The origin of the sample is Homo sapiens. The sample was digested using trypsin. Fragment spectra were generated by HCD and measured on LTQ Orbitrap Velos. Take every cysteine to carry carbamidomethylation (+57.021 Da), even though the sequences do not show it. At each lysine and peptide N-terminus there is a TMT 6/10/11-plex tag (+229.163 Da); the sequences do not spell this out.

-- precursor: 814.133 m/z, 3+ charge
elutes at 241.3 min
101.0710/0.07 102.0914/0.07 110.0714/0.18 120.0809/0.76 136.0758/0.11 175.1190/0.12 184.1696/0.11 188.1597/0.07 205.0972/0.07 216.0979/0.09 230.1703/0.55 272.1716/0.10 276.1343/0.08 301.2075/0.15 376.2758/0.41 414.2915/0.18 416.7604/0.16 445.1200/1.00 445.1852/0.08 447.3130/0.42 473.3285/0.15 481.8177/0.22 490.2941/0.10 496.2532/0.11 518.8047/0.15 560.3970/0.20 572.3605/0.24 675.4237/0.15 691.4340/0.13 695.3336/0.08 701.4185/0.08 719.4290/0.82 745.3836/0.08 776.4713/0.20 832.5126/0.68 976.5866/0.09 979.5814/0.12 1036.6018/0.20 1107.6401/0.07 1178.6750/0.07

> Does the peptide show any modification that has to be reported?
No, none.

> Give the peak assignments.
m/z 376.28: y1
m/z 447.31: y2
m/z 560.40: y3
m/z 675.42: y4
m/z 776.47: y5
m/z 976.59: y7
m/z 301.21: b1
m/z 414.29: b2
m/z 572.36: b4
m/z 719.43: b5
m/z 832.51: b6
m/z 979.58: b7
m/z 1036.60: b8
m/z 1107.64: b9
m/z 1178.68: b10
m/z 701.42: b5-18
m/z 691.43: a5
m/z 205.10: internal FG
m/z 216.10: internal SQ
m/z 276.13: internal FGA
m/z 101.07: imm(Q)
m/z 120.08: imm(F)
m/z 230.17: cleaved tag

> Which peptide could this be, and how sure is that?
AIGTFLFGAAASQSLTDIAK [confident]

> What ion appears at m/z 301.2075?
The peak at m/z 301.2075 comes from b1, that is, the first residue (A), charge 1+.

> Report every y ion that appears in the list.
y1, y2, y3, y4, y5 and y7.

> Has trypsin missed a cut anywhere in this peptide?
None.

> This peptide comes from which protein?
Phospholipid phosphatase 1 (PLPP1, O14494), residues 101 to 120.